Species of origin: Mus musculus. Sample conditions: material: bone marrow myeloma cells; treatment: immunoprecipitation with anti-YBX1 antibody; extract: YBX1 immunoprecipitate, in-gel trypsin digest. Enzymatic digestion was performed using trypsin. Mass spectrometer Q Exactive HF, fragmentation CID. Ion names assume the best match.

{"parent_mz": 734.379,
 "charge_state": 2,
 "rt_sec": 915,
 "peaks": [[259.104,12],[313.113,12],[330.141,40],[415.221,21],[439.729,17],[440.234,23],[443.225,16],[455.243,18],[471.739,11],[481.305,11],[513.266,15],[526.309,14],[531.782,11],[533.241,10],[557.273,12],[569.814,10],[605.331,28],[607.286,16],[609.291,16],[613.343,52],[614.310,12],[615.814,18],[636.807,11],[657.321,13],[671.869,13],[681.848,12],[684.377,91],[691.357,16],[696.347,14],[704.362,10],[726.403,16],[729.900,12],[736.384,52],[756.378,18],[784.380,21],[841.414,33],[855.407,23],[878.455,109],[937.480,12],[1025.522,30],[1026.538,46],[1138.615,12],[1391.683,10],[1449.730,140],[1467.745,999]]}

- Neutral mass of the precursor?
  That works out to 1466.743 Da: (m/z − 1.00728) × 2.

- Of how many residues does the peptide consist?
  It has 13 residues.

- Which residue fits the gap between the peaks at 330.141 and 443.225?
  A difference of 113.084 is observed; it matches leucine or isoleucine (L/I), residue mass 113.084.

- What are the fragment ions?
  526.309: y4, 613.343: y5, 684.377: y6, 878.455: y7, 439.729: y7++, 1025.522: y8, 513.266: y8++, 1138.615: y9, 569.814: y9++, 605.331: y10++, 259.104: b3, 330.141: b4, 443.225: b5, 784.380: b7, 855.407: b8, 681.848: y12-H2O++, 313.113: b4-NH3, 756.378: a7, 1467.745: parent, 455.243: internal LFH(+57.02)

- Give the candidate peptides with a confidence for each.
  SGNALFH(+57.02)ASTLHR, probable

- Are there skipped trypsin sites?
  Zero missed sites.